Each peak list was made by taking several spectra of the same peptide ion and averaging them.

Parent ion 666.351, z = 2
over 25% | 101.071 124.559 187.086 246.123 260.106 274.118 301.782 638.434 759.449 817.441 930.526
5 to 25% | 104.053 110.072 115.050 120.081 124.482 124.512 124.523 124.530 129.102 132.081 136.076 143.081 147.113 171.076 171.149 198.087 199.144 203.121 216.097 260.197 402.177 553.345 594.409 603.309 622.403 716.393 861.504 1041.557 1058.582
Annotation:
ion	m/z
y1 +K	147.113
y2 +I	260.197
y5 +NND	603.309
y6 +L	716.393
y7 +T	817.441
y8 +L	930.526
y9 +Q	1058.582
b2 +SW	274.118
b3 +Q	402.177
y1-H2O	129.102
y9-NH3	1041.557
a2	246.123
Q immonium	101.071
Top hit: SWQLTLNNDIK (almost certain)
Explained intensity: 36%
Bond coverage: 7 of 10
Source protein: Cell division protein FtsQ (ftsQ, P06136)
Residues: 198-208

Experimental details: The biological source of the sample is Escherichia coli. The technique used to fragment the peptides was HCD.